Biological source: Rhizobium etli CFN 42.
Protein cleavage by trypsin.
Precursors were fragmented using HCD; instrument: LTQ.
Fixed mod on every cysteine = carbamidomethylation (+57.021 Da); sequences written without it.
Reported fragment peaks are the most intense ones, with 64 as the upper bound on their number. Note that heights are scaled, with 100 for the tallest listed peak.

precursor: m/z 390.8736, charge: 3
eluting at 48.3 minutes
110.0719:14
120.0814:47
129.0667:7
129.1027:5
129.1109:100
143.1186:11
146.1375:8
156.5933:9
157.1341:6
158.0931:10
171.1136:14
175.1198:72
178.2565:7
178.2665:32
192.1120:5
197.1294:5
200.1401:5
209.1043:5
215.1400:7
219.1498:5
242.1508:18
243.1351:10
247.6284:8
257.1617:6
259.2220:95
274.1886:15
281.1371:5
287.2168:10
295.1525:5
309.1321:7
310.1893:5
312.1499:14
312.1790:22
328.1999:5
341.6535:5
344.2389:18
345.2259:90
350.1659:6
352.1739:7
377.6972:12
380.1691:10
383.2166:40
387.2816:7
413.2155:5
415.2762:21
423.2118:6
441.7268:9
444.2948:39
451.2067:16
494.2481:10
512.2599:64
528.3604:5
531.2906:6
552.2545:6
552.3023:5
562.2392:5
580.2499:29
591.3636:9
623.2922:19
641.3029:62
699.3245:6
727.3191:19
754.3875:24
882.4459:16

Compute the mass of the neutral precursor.
Evaluating 3 × (m/z − 1.00728) gives 1169.599 Da.

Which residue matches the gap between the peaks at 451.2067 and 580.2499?
Delta = 129.0432; match: glutamate (E) (residue mass 129.0426).

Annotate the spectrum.
110.0719 [H immonium], 120.0814 [F immonium], 158.0931 [y1-17], 175.1198 [y1], 257.1617 [y2-17], 274.1886 [y2], 281.1371 [a4], 309.1321 [b4], 328.1999 [y3-17], 345.2259 [y3], 352.1739 [a5], 380.1691 [b5], 423.2118 [a6], 444.2948 [y4], 451.2067 [b6], 552.2545 [a7], 562.2392 [b7-18], 580.2499 [b7], 591.3636 [y5], 699.3245 [a8], 727.3191 [b8]

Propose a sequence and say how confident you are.
GGGHAAEFVAVR [0.99]

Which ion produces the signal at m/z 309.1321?
The signal at m/z 309.1321 is annotated b4: the first 4 residues (GGGH), charge 1+.

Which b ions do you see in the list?
b4, b5, b6, b7 and b8.

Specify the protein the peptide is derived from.
NH(3)-dependent NAD(+) synthetase (nadE-1, A0AAN1BE72), residues 72 to 83.

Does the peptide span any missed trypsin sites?
None present.